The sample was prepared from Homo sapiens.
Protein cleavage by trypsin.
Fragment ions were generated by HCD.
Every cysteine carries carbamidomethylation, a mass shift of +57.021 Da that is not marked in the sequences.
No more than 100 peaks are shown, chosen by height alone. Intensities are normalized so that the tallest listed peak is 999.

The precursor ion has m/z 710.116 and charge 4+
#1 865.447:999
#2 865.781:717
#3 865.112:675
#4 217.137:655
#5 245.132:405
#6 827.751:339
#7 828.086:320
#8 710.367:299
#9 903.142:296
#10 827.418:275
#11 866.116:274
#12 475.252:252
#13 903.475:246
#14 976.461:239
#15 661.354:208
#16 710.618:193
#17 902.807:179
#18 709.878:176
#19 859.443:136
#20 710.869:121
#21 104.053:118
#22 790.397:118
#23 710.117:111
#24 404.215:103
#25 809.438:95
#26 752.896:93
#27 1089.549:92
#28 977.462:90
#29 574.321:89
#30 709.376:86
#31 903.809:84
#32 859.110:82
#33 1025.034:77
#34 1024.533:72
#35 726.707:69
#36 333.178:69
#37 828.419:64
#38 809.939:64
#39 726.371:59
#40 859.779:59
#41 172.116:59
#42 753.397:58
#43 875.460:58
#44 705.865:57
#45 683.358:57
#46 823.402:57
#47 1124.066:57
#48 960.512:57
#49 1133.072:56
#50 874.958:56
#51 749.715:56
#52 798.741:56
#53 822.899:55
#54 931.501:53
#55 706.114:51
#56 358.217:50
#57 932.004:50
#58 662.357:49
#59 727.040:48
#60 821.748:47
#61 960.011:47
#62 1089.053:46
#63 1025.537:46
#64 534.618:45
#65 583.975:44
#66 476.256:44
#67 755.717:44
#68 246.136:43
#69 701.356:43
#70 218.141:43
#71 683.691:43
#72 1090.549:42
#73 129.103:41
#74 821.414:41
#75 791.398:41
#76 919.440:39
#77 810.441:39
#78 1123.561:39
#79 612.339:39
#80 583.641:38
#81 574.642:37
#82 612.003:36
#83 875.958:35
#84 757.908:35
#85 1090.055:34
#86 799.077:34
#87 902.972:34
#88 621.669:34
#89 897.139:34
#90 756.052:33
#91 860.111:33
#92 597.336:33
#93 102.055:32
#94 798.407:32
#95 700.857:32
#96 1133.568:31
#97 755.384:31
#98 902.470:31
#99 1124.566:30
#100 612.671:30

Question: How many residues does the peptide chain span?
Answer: 26 residues.

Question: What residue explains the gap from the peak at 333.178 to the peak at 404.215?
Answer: The gap is 71.037, which matches alanine (A), residue mass 71.037.

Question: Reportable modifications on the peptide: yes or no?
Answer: No modifications to list.

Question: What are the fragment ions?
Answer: y3 +GEK 333.178; y4 +A 404.215; y5 +A 475.252; y6 +V 574.321; y7 +S 661.354; y8 +E 790.397; y9 +E 919.440; y10 +G 976.461; y11 +I 1089.549; y16²⁺ 822.899; y22³⁺ 798.407; y23³⁺ +S 827.418; y24³⁺ +I 865.112; y25³⁺ +L 902.807; b2 +ML 245.132; b3 +I 358.217; b10²⁺ 597.336; b13²⁺ +PSH 757.908; b14³⁺ +S 534.618; b15²⁺ +F 874.958; b15³⁺ 583.641; b16²⁺ +I 931.501; b17²⁺ +G 960.011; b18²⁺ +E 1024.533; b18³⁺ 683.358; b19²⁺ +E 1089.053; b19³⁺ 726.371; b20³⁺ +S 755.384; y1-H2O 129.103; b20-H2O²⁺ 1123.561; a2 217.137; precursor-NH3⁴⁺ 705.865; precursor⁴⁺ 710.117; int. KYPS 476.256; imm(E) 102.055; imm(M) 104.053; a2 iso1 218.141; b2 iso1 246.136; b15³⁺ iso1 583.975; y7 iso1 662.357; b18³⁺ iso1 683.691; precursor-NH3⁴⁺ iso1 706.114; precursor⁴⁺ iso1 710.367; precursor⁴⁺ iso2 710.618; precursor⁴⁺ iso3 710.869; b19³⁺ iso1 726.707; b19³⁺ iso2 727.040; b20³⁺ iso1 755.717; b20³⁺ iso2 756.052; y8 iso1 791.398; y22³⁺ iso1 798.741; y22³⁺ iso2 799.077; y16²⁺ iso1 823.402; y23³⁺ iso1 827.751; y23³⁺ iso2 828.086; y23³⁺ iso3 828.419; y24³⁺ iso1 865.447; y24³⁺ iso2 865.781; y24³⁺ iso3 866.116; b15²⁺ iso1 875.460; b15²⁺ iso2 875.958; y25³⁺ iso1 903.142; y25³⁺ iso2 903.475; y25³⁺ iso3 903.809; b16²⁺ iso1 932.004; b17²⁺ iso1 960.512; y10 iso1 977.462; b18²⁺ iso1 1025.034; b18²⁺ iso2 1025.537; y11 iso1 1090.549; b20-H2O²⁺ iso1 1124.066; b20-H2O²⁺ iso2 1124.566

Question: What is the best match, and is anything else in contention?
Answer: MLISSIKEKYPSHSFIGEESVAAGEK
Assignment confidence: very strong

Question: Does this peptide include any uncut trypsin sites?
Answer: 2 left uncut: after K7 and K9.

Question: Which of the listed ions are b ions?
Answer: b2, b3, b10, b13, b14, b15, b16, b17, b18, b19 and b20.

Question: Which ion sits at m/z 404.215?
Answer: At m/z 404.215: y4, corresponding to the last 4 residues (AGEK), charge 1+.

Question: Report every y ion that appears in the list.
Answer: y3, y4, y5, y6, y7, y8, y9, y10, y11, y16, y22, y23, y24 and y25.